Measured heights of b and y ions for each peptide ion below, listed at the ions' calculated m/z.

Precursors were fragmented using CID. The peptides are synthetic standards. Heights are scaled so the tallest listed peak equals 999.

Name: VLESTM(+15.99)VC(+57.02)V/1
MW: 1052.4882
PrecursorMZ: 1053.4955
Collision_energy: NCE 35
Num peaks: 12
342.202 13 b3
377.185 25 y3
429.234 71 b4
524.221 132 y4
530.282 33 b5
625.268 100 y5
677.317 312 b6
712.300 453 y6
776.386 999 b7
841.343 178 y7
936.417 472 b8
954.427 30 y8

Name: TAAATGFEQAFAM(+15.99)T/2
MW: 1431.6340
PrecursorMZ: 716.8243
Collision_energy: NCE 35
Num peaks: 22
244.129 85 b3
267.101 239 y2
315.166 147 b4
338.138 334 y3
416.214 120 b5
473.235 53 b6
485.206 446 y4
556.244 256 y5
620.304 283 b7
684.302 457 y6
749.346 246 b8
813.345 477 y7
877.405 272 b9
948.442 647 b10
960.413 60 y8
1017.435 259 y9
1095.510 999 b11
1118.482 356 y10
1166.548 515 b12
1189.519 160 y11
1260.557 9 y12
1313.583 24 b13

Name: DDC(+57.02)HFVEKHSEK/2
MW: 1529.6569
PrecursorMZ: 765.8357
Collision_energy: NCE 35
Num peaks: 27
231.061 11 b2
276.155 18 y2
363.187 111 y3
391.092 50 b3
452.169 6 b7^2+
500.246 303 y4
502.264 9 y8^2+
516.216 12 b8^2+
528.151 137 b4
570.793 176 y9^2+
584.746 28 b9^2+
628.262 291 b10^2+
628.341 291 y5
650.809 638 y10^2+
675.219 364 b5
692.783 360 b11^2+
708.322 499 y11^2+
757.384 999 y6
774.288 117 b6
856.452 186 y7
903.330 337 b7
1003.521 208 y8
1031.425 156 b8
1140.580 52 y9
1168.484 13 b9
1255.516 45 b10
1384.559 4 b11

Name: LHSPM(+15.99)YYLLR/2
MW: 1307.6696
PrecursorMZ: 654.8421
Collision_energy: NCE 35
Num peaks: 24
251.150 408 b2
288.203 8 y2
338.182 204 b3
364.211 1 y5^2+
373.171 2 b6^2+
401.287 22 y3
435.235 3 b4
454.702 5 b7^2+
486.255 29 y7^2+
511.244 4 b8^2+
529.771 43 y8^2+
564.350 17 y4
567.786 5 b9^2+
582.270 14 b5
598.300 188 y9^2+
727.414 32 y5
745.334 11 b6
874.449 9 y6
908.397 57 b7
971.502 789 y7
1021.481 15 b8
1058.534 999 y8
1134.565 26 b9
1195.593 2 y9

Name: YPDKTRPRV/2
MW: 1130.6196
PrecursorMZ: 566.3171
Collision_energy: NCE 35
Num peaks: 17
261.123 29 b2
303.150 4 b5^2+
371.240 123 y3
376.150 63 b3
378.746 999 y6^2+
429.727 5 b7^2+
436.259 317 y7^2+
484.785 115 y8^2+
504.245 33 b4
507.778 435 b8^2+
527.341 37 y4
605.293 16 b5
628.389 16 y5
756.484 34 y6
761.394 101 b6
858.447 2 b7
871.511 11 y7

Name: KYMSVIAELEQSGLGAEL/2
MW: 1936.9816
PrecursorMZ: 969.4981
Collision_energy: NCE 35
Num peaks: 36
292.166 11 b2
332.182 4 y3
389.203 44 y4
423.206 47 b3
502.287 56 y5
510.238 41 b4
518.281 10 b9^2+
559.309 129 y6
609.307 261 b5
646.341 215 y7
690.347 8 b12^2+
718.858 50 b13^2+
722.391 650 b6
774.399 263 y8
775.400 127 b14^2+
793.428 400 b7
803.911 73 b15^2+
839.429 248 b16^2+
903.442 999 y9
903.951 999 b17^2+
922.470 701 b8
1016.526 431 y10
1035.554 700 b9
1145.568 239 y11
1164.597 388 b10
1216.606 433 y12
1292.656 338 b11
1329.690 236 y13
1379.688 228 b12
1428.758 22 y14
1436.709 110 b13
1515.790 48 y15
1549.793 366 b14
1606.815 55 b15
1646.831 13 y16
1677.852 121 b16

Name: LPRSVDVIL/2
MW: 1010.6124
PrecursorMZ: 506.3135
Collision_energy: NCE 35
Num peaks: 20
211.144 21 b2
245.186 114 y2
277.176 1 b5^2+
334.690 10 b6^2+
344.254 9 y3
367.245 11 b3
384.224 251 b7^2+
401.245 21 y7^2+
440.766 999 b8^2+
449.771 88 y8^2+
454.277 5 b4
459.281 10 y4
553.346 27 b5
558.350 1 y5
645.382 3 y6
668.373 45 b6
767.441 650 b7
801.483 19 y7
880.525 194 b8
898.536 7 y8

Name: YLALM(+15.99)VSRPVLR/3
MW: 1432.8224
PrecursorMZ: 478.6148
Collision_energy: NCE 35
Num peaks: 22
175.119 10 y1
242.666 2 y4^2+
277.155 999 b2
288.203 2 y2
320.716 63 y5^2+
348.192 180 b3
364.232 98 y6^2+
387.271 4 y3
413.767 62 y7^2+
461.276 77 b4
484.324 173 y4
487.284 228 y8^2+
524.286 3 b9^2+
543.826 504 y9^2+
608.311 12 b5
630.363 3 b11^2+
635.887 642 y11^2+
707.380 28 b6
727.457 3 y6
794.412 13 b7
950.513 2 b8
1146.634 1 b10

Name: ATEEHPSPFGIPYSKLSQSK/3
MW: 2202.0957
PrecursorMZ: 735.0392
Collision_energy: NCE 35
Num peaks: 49
225.121 1 y4^2+
234.145 25 y2
302.135 8 b3
333.148 5 b6^2+
362.203 11 y3
389.227 20 y7^2+
425.190 3 b8^2+
431.177 20 b4
449.235 50 y4
470.759 35 y8^2+
498.725 12 b9^2+
519.285 771 y9^2+
527.235 79 b10^2+
562.320 128 y5
568.236 227 b5
575.827 44 y10^2+
583.777 109 b11^2+
604.338 33 y11^2+
632.304 27 b12^2+
665.289 24 b6
677.872 108 y12^2+
690.414 73 y6
726.398 224 y13^2+
752.321 27 b7
757.352 3 b14^2+
769.914 58 y14^2+
777.446 192 y7
818.441 858 y15^2+
821.399 38 b15^2+
849.374 5 b8
886.970 198 y16^2+
921.457 13 b17^2+
940.510 122 y8
951.491 76 y17^2+
985.486 20 b18^2+
996.442 47 b9
1016.013 54 y18^2+
1029.002 32 b19^2+
1037.563 999 y9
1053.464 364 b10
1066.537 1 y19^2+
1150.647 40 y10
1166.548 578 b11
1207.668 22 y11
1354.737 1 y12
1426.664 12 b13
1451.789 4 y13
1513.696 4 b14
1538.821 5 y14

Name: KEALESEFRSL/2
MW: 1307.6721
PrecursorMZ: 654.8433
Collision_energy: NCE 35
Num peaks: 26
219.134 16 y2
258.145 158 b2
286.158 9 b5^2+
326.177 7 y5^2+
329.182 66 b3
375.235 100 y3
394.195 5 b7^2+
434.214 7 y7^2+
442.266 151 b4
522.303 821 y4
526.275 21 y9^2+
545.780 477 b9^2+
571.309 268 b5
589.296 301 b10^2+
590.796 20 y10^2+
651.346 2 y5
658.341 9 b6
738.378 999 y6
787.383 314 b7
867.421 881 y7
934.452 58 b8
980.505 397 y8
1051.542 908 y9
1090.553 9 b9
1177.585 2 b10
1180.584 743 y10

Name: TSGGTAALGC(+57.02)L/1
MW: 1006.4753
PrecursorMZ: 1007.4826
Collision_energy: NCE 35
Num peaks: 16
292.133 15 y2
303.130 13 b4
349.154 53 y3
404.178 18 b5
462.238 181 y4
475.215 58 b6
533.275 474 y5
546.252 199 b7
604.312 238 y6
659.336 705 b8
705.360 108 y7
716.357 280 b9
762.381 101 y8
819.403 710 y9
876.388 999 b10
906.435 30 y10

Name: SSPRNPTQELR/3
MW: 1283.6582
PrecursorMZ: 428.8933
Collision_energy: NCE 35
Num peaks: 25
175.071 136 b2
175.119 136 y1
209.126 6 y3^2+
272.124 13 b3
273.156 18 y4^2+
288.203 21 y2
320.164 4 b6^2+
323.680 14 y5^2+
372.206 68 y6^2+
417.246 409 y3
428.225 1 b4
434.717 3 b8^2+
499.239 17 b9^2+
507.278 26 y8^2+
542.268 52 b5
545.304 233 y4
555.781 999 b10^2+
555.804 999 y9^2+
599.320 22 y10^2+
639.321 1 b6
646.352 8 y5
740.369 8 b7
743.405 5 y6
857.448 2 y7
868.427 1 b8

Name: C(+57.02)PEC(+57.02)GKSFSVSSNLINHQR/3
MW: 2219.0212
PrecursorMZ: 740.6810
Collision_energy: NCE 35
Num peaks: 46
258.091 91 b2
303.178 199 y2
334.185 41 y5^2+
366.644 186 b6^2+
387.133 267 b3
390.727 117 y6^2+
410.160 203 b7^2+
440.236 341 y3
483.694 115 b8^2+
491.265 278 y8^2+
527.210 134 b9^2+
534.781 318 y9^2+
547.164 104 b4
554.279 868 y4
576.744 291 b10^2+
604.185 455 b5
663.776 188 b12^2+
667.363 999 y5
701.365 242 y12^2+
720.798 655 b13^2+
732.280 687 b6
744.881 60 y13^2+
777.340 215 b14^2+
780.448 244 y6
808.929 133 y14^2+
819.312 117 b7
833.882 209 b15^2+
837.440 205 y15^2+
890.903 222 b16^2+
894.490 261 y7
917.455 655 y16^2+
959.433 322 b17^2+
966.381 84 b8
981.522 447 y8
981.976 447 y17^2+
1023.462 103 b18^2+
1030.503 64 y18^2+
1053.413 173 b9
1068.554 285 y9
1152.481 148 b10
1167.623 251 y10
1239.513 57 b11
1254.655 49 y11
1326.545 40 b12
1440.588 19 b13
1553.672 22 b14

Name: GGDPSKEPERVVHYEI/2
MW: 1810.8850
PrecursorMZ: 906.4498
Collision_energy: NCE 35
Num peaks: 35
327.130 11 b4
384.680 2 b8^2+
414.162 11 b5
424.208 33 y3
542.257 6 b6
561.267 82 y4
571.304 19 y9^2+
576.786 7 b11^2+
626.320 11 b12^2+
660.335 38 y5
671.299 51 b7
694.849 155 b13^2+
699.872 41 y11^2+
743.388 17 y12^2+
759.404 31 y6
768.352 22 b8
776.381 250 b14^2+
791.915 999 y13^2+
840.902 254 b15^2+
849.428 127 y14^2+
877.939 33 y15^2+
897.395 134 b9
915.505 27 y7
1044.547 44 y8
1053.496 8 b10
1141.600 195 y9
1152.564 26 b11
1251.633 109 b12
1270.643 58 y10
1388.692 34 b13
1398.738 13 y11
1485.770 3 y12
1551.755 1 b14
1582.822 11 y13
1697.849 1 y14